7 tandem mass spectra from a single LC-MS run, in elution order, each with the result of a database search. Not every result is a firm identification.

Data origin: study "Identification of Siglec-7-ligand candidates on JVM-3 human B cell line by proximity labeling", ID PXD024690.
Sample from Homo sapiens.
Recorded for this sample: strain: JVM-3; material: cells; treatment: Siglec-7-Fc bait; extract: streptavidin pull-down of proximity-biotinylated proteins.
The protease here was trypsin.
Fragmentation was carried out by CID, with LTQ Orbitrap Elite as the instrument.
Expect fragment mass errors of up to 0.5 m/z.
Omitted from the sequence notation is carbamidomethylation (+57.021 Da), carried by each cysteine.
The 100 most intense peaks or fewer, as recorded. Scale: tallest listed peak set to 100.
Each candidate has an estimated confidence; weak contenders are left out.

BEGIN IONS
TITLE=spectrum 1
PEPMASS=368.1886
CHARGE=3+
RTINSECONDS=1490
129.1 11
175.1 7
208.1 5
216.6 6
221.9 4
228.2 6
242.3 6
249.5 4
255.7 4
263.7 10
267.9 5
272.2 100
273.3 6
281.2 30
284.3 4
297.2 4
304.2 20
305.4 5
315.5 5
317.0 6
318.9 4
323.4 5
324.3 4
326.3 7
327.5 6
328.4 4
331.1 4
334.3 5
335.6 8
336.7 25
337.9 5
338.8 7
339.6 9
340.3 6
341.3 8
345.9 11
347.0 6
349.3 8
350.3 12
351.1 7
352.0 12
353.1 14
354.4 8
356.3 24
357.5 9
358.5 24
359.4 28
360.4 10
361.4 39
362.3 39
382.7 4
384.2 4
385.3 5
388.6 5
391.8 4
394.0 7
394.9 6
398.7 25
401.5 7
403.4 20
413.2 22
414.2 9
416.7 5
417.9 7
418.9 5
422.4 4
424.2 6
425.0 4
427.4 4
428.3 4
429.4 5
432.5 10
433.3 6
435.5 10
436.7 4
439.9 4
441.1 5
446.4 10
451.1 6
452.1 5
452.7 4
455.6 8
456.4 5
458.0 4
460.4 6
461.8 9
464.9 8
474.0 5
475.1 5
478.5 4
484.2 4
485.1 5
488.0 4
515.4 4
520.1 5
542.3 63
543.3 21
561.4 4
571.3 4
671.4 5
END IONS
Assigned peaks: 175.1 y1 +R, 304.2 y2 +E, 432.5 y3 +K, 561.4 y4 +E, 281.2 y4++, 345.9 y5++ +E, 284.3 b2 +(fo)-RV, 413.2 b3 +E, 542.3 b4 +E, 543.3 b4 13C
Rank 1: (fo)-RVEEEKER (0.65) or none of these (0.35)

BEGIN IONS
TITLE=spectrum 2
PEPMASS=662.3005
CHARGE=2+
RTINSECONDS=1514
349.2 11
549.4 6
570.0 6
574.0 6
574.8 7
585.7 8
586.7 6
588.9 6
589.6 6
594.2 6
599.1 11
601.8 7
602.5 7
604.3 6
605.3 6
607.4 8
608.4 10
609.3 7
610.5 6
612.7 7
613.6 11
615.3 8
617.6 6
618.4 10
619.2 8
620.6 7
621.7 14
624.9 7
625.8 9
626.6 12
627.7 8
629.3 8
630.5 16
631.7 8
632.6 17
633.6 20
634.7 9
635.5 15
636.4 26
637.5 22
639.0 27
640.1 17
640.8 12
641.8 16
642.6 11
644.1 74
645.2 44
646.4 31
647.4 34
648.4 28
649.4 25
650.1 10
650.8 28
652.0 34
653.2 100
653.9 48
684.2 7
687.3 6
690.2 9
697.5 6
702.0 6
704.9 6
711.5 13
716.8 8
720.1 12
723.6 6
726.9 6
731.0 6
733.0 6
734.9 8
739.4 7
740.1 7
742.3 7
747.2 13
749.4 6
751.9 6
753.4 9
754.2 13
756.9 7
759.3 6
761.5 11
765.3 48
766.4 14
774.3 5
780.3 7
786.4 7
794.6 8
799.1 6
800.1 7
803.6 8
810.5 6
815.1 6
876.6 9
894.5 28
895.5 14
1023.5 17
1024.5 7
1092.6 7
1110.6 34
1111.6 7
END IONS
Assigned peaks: 349.2 y3 +TTK, 549.4 y5 +AE, 636.4 y6 +S, 765.3 y7 +E, 894.5 y8 +E, 1023.5 y9 +E, 1110.6 y10 +S, 618.4 y6-H2O, 653.2 p-H2O++, 766.4 y7 13C, 895.5 y8 13C, 1024.5 y9 13C, 1111.6 y10 13C
Rank 1: (fo)-GKSEEESAETTK (0.75) or GKS(fo)EEESAETTK (0.05) or none of these (0.20)
From protein: ATP-dependent RNA helicase DDX18 (DDX18, Q9NVP1)

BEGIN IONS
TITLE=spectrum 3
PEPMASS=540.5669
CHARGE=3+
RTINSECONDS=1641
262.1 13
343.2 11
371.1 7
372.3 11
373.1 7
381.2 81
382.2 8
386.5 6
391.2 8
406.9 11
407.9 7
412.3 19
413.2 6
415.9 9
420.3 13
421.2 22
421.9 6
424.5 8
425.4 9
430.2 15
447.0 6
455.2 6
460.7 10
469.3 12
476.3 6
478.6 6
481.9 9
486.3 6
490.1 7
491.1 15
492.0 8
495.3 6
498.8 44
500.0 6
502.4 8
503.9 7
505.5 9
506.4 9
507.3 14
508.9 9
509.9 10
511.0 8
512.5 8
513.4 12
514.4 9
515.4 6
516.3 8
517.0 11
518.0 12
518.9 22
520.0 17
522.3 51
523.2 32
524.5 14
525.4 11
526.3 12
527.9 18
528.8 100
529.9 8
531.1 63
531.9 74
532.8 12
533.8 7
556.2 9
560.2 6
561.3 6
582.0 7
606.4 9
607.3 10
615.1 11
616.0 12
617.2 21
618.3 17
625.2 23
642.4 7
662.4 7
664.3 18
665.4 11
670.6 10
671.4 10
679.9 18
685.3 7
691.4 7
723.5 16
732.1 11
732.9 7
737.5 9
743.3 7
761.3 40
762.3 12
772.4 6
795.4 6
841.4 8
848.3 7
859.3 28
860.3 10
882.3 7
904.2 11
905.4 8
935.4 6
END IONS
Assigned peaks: 262.1 y2 +DK, 607.3 y5 +TDE, 664.3 y6 +G, 761.3 y7 +P, 381.2 y7++, 848.3 y8 +S, 935.4 y9 +S, 556.2 b4, 685.3 b5 +E, 343.2 b5++, 772.4 b6 +S, 859.3 b7 +S, 430.2 b7++, 478.6 b8++ +P, 507.3 b9++ +G, 615.1 b11++ +TD, 679.9 b12++ +E, 737.5 b13++ +D, 762.3 y7 13C, 860.3 b7 13C
Rank 1: (fo)-KFDHESSPGTDEDK (0.80) or K(fo)FDHESSPGTDEDK (0.05) or none of these (0.15)
From protein: Peptidyl-prolyl cis-trans isomerase G (PPIG, Q13427)

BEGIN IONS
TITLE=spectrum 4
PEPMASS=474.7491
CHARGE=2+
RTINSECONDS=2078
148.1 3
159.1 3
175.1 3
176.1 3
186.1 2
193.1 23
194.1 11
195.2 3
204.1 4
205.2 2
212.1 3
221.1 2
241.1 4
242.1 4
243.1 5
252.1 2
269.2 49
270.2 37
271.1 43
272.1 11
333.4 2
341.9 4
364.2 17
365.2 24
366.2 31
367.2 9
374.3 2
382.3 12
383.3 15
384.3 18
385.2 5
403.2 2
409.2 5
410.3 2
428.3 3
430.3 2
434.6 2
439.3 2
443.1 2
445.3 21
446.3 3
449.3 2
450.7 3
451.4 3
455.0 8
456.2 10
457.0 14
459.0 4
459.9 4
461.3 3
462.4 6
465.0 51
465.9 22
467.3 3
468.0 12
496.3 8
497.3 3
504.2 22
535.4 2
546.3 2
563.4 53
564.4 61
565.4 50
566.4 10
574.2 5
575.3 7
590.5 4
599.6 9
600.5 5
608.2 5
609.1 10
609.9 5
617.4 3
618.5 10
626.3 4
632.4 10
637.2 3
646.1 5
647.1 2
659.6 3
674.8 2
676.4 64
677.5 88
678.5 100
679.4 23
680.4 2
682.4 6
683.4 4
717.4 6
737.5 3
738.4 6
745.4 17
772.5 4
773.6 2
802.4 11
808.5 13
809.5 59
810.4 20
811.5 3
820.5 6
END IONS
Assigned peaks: none
Rank 1: not identified

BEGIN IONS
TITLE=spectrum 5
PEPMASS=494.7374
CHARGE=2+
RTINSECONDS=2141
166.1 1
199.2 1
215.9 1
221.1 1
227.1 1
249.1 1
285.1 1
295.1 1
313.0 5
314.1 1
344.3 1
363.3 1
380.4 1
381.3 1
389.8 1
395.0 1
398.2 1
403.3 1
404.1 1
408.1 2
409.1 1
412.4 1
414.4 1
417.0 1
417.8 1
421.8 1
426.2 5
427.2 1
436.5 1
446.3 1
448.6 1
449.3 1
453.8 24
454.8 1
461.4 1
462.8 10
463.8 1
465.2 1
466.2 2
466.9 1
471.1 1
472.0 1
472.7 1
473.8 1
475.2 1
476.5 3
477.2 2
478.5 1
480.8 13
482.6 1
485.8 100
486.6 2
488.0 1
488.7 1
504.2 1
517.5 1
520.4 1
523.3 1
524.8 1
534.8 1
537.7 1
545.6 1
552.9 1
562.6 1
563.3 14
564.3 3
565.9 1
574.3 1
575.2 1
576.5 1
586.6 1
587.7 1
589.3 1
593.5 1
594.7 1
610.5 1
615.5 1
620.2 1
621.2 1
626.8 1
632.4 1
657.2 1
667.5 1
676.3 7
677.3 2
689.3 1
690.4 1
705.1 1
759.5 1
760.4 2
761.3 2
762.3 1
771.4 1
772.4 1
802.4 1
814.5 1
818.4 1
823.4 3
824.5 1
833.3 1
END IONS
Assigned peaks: 563.3 y5, 676.3 y6 +L, 823.4 y7 +M(ox), 313.0 b2 +(fo)-HM(ox), 426.2 b3 +L, 408.1 b3-H2O, 485.8 p-H2O++, 409.1 b3-H2O 13C, 427.2 b3 13C, 564.3 y5 13C, 677.3 y6 13C, 824.5 y7 13C
Rank 1: (fo)-HM(ox)LPSGFR (0.85) or none of these (0.15)
Chemical formula: C43H65N13O12S | Calculated monoisotopic mass: 987.4596 Da | From protein: Large ribosomal subunit protein eL32 (RPL32, P62910) | Stretches of unproven order: P4-R8

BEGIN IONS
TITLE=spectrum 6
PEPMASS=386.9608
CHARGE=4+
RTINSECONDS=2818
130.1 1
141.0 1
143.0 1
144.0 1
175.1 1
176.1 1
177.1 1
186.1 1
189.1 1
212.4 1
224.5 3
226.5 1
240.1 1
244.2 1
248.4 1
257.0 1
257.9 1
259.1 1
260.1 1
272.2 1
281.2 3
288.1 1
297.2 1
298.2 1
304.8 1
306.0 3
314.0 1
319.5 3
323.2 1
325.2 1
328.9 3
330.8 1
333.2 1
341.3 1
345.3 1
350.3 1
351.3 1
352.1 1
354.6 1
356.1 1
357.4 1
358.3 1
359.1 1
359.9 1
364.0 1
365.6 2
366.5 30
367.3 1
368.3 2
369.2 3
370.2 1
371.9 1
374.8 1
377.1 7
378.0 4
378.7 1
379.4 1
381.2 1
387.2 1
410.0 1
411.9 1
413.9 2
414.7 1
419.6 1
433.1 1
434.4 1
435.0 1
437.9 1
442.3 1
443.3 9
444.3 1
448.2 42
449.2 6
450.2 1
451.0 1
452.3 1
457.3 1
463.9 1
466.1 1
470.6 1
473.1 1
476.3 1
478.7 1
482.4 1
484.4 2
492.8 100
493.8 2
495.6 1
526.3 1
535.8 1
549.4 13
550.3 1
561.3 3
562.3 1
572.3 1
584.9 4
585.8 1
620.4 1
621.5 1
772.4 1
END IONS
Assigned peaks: 306.0 y2 +MR, 377.1 y3 +A, 448.2 y4 +A, 224.5 y4++, 561.3 y5 +L, 281.2 y5++, 443.3 b7++, 492.8 b8++ +V, 549.4 b9++ +L, 366.5 b9+++, 584.9 b10++ +A, 449.2 y4 13C, 562.3 y5 13C
Rank 1: KREELS(fo)NVLAAMR (0.60) or (fo)-KREELSNVLAAMR (0.25) or none of these (0.15)
From protein: Large ribosomal subunit protein eL36 (RPL36, Q9Y3U8)

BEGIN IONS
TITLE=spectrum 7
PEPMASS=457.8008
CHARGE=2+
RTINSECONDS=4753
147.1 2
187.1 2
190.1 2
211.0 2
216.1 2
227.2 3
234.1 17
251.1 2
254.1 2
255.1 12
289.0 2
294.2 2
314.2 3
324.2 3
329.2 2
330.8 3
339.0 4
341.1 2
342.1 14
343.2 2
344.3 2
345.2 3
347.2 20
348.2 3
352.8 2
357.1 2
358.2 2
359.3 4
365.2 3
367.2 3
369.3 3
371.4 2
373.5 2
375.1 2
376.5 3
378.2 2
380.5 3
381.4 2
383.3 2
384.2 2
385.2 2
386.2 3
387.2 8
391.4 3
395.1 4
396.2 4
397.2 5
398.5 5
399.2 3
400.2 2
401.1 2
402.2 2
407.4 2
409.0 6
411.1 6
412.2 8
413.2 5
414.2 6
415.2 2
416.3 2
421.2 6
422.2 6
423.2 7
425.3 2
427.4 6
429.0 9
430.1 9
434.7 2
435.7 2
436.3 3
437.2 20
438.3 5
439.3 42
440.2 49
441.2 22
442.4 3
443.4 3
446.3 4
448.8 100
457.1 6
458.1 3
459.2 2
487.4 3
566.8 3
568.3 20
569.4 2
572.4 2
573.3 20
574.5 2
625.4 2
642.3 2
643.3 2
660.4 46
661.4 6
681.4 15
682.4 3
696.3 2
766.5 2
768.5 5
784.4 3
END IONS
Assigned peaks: 234.1 y2 +SK, 347.2 y3 +L, 573.3 y5 +IL, 660.4 y6 +S, 387.2 y7++ +L, 255.1 b2 +(fo)-LL, 342.1 b3 +S, 568.3 b5 +IL, 681.4 b6 +L, 768.5 b7 +S, 216.1 y2-H2O, 329.2 y3-H2O, 324.2 b3-H2O, 437.2 b4-H2O, 227.2 a2, 314.2 a3, 448.8 p-H2O++, 438.3 b4-H2O 13C, 569.4 b5 13C, 574.5 y5 13C, 661.4 y6 13C, 682.4 b6 13C
Rank 1: (fo)-LLSILLSK (0.90)
Chemical formula: C43H79N9O12 | Calculated monoisotopic mass: 913.5848 Da | Stretches of unproven order: none